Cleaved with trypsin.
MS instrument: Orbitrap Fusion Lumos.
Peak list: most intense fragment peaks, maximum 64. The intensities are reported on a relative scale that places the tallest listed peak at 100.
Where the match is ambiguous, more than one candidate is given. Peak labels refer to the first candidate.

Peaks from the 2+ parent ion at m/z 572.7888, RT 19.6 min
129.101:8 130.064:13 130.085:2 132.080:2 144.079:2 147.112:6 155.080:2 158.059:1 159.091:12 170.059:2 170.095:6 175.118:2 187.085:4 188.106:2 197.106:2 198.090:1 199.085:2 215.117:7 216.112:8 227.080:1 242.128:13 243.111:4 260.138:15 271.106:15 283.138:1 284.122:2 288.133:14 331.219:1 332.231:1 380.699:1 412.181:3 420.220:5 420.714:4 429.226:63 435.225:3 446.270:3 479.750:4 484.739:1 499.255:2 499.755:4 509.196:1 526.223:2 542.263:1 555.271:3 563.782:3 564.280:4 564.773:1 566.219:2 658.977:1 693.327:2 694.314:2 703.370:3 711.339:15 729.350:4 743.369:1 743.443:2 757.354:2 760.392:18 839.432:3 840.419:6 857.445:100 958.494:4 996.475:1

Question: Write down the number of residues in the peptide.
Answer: The peptide has 10 residues.

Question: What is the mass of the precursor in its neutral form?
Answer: 1143.563 Da, where the mass equals 2 times (m/z − 1.00728).

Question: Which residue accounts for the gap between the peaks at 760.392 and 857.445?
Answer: The observed gap, 97.053, agrees with the residue mass of proline (P), 97.053.

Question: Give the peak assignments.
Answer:
- y8, 857.445
- y8++, 429.226
- y7, 760.392
- a2, 260.138
- b2, 288.133
- imm. W, 159.091
- y1-H2O, 129.101
- y8-NH3, 840.419
- y1, 147.112
- y8-H2O++, 420.220
- y8-NH3++, 420.714
- y9++, 479.750
- y9, 958.494
- precursor-NH3++, 564.280
- internal-PGEQ, 412.181
- y8-H2O, 839.432
- precursor-H2O++, 563.782
- y6, 703.370
- y4, 446.270
- y1-NH3, 130.085
- internal-PG, 155.080
- internal-PGEQN, 526.223
- internal-PGE, 284.122
- y7-NH3, 743.369
- y7++, 380.699
- y3, 332.231

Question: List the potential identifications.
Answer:
  WTPGEQNGKK	99%